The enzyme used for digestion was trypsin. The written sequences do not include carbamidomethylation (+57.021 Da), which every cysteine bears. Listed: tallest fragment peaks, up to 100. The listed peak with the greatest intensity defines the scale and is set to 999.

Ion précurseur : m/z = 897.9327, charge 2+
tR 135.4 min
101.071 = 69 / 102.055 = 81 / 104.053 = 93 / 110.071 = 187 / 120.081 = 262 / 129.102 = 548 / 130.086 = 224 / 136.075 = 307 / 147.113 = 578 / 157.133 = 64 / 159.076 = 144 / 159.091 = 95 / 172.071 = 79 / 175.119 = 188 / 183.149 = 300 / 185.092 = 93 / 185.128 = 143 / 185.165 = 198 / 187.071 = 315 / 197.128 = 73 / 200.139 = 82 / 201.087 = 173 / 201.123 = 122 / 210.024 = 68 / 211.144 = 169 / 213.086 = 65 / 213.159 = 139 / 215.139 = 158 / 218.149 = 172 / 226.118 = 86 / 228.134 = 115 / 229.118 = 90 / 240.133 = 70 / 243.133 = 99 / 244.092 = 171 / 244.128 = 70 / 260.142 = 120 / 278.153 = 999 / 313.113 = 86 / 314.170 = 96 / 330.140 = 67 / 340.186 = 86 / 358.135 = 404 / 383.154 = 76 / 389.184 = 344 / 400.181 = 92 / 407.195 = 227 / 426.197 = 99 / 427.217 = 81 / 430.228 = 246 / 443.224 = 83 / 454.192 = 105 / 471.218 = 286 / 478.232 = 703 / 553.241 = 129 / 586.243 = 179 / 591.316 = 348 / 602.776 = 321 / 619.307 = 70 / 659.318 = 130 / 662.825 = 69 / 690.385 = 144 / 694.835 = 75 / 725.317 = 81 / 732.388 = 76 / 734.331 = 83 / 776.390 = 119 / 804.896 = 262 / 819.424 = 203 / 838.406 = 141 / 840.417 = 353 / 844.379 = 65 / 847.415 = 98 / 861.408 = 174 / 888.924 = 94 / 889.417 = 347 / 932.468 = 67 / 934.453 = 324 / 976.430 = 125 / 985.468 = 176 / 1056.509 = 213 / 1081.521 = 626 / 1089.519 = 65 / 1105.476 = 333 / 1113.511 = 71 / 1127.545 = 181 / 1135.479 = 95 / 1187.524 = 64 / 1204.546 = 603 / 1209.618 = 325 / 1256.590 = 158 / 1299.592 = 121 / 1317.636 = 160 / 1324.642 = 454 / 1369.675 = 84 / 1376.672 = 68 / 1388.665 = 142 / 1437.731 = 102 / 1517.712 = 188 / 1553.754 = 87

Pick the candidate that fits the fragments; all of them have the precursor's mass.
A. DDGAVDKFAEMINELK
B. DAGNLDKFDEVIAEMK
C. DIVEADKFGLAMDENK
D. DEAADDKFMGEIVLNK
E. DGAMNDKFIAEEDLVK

B

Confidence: 99%
Annotated peaks:
immonium E: 102.055
immonium M: 104.053
immonium F: 120.081
y1-H2O: 129.102
y1-NH3: 130.086
y1: 147.113
int. IA-CO: 157.133
a2: 159.076
int. GN: 172.071
int. IA: 185.128
int. VI-CO: 185.165
b2: 187.071
int. NL-CO: 200.139
int. AE: 201.087
int. LD-CO: 201.123
int. VI: 213.159
int. NL: 228.134
int. LD: 229.118
b3: 244.092
int. DK: 244.128
y2-H2O: 260.142
y2: 278.153
int. IAE: 314.170
a4: 330.140
b4: 358.135
y3-H2O: 389.184
int. GNLD: 400.181
y3: 407.195
a5: 443.224
b5-NH3: 454.192
b5: 471.218
y4: 478.232
b10++: 553.241
b6: 586.243
y5: 591.316
b11++: 602.776
b12++: 659.318
y11++: 662.825
y6: 690.385
b13++: 694.835
y13++: 776.390
y14++: 804.896
y7: 819.424
y15++: 840.417
b8-NH3: 844.379
b8: 861.408
parent-H2O++: 888.924
parent-NH3++: 889.417
y8: 934.453
b9: 976.430
y9: 1081.521
b10: 1105.476
b11-NH3: 1187.524
b11: 1204.546
y10: 1209.618
b12: 1317.636
y11: 1324.642
b13: 1388.665
y12: 1437.731
b14: 1517.712